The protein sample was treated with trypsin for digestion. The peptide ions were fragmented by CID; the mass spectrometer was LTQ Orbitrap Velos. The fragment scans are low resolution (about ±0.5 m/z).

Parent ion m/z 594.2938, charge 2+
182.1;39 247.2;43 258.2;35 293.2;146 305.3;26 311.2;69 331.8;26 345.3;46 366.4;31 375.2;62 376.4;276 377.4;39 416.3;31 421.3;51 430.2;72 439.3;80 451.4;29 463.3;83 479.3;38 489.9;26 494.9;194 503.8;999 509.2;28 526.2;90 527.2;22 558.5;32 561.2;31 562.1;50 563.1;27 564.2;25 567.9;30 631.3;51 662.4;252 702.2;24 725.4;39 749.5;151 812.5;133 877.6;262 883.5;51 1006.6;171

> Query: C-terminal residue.
Tyrosine (Y).

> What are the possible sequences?
(+304.21)-ASQASQEY
Estimated confidence: confident, 99%

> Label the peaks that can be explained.
- 376.4: b1
- 877.6: b6
- 662.4: b4
- 1006.6: b7
- 749.5: b5
- 293.2: y2-H2O
- 812.5: y7
- 526.2: y4
- 463.3: b2
- 439.3: y3
- 311.2: y2
- 421.3: y3-H2O
- 377.4: b1 isotope
- 725.4: y6
- 182.1: y1
- 509.2: y4-NH3
- 527.2: y4 isotope

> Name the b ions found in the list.
b1, b2, b4, b5, b6 and b7.

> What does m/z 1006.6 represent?
Peak m/z 1006.6 -> b7: the first 7 residues (ASQASQE), charge 1+.

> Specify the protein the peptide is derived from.
Histone H2A (H2ax, A0ABK0LP06, Rattus norvegicus), residues 136 to 143.